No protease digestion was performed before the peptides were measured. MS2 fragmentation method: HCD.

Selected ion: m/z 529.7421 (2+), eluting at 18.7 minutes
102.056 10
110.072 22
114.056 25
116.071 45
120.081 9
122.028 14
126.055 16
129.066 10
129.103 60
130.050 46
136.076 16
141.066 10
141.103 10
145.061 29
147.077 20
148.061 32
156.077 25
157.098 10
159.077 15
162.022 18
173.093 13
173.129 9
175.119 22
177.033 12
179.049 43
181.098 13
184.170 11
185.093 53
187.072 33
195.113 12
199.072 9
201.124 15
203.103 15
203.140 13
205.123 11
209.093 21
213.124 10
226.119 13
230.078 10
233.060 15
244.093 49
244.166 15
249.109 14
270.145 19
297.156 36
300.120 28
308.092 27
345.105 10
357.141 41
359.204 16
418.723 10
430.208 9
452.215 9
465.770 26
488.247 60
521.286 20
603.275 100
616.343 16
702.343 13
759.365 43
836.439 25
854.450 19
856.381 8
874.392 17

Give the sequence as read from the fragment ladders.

Neutral precursor mass: 1057.470 Da, from m/z 529.7421 at charge 2+.

Series: y; read from: C-terminus; start: water plus a proton (19.018):
y1 116.071: +97.053 = P
y2 203.103: +87.032 = S
y3 359.204: +156.101 = R
y4 488.247: +129.043 = E
y5 603.275: +115.028 = D
y6 702.343: +99.068 = V
y7 759.365: +57.022 = G
y8 874.392: +115.027 = D
Delta mass, final y ion to intact peptide (MH+): 184.08 = tentatively P + S, order unknown

b ions: N-terminus first, starting mass one proton (1.007):
b1 114.056: +113.049 = A with the terminal +42.01
b2 185.093: +71.037 = A
b3 300.120: +115.027 = D
b4 357.141: +57.021 = G
b ion 856.381: +499.240 = a gap (residues unknown)
Step from the last b ion to MH+ less water: 184.09 = tentatively P + S, order unknown

Answer: the peptide is (+42.01)-AADGVDERSP, with calculated mass 1057.468 Da.

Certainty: secure, 99%
Annotated peaks: 102.056 is immonium E, 114.056 is b1+, 116.071 is y1+, 157.098 is a2+, 185.093 is b2+, 203.103 is y2+, 244.093 is int ADG, 300.120 is b3+, 357.141 is b4+, 359.204 is y3+, 488.247 is y4+, 603.275 is y5+, 702.343 is y6+, 759.365 is y7+, 856.381 is b8+, 874.392 is y8+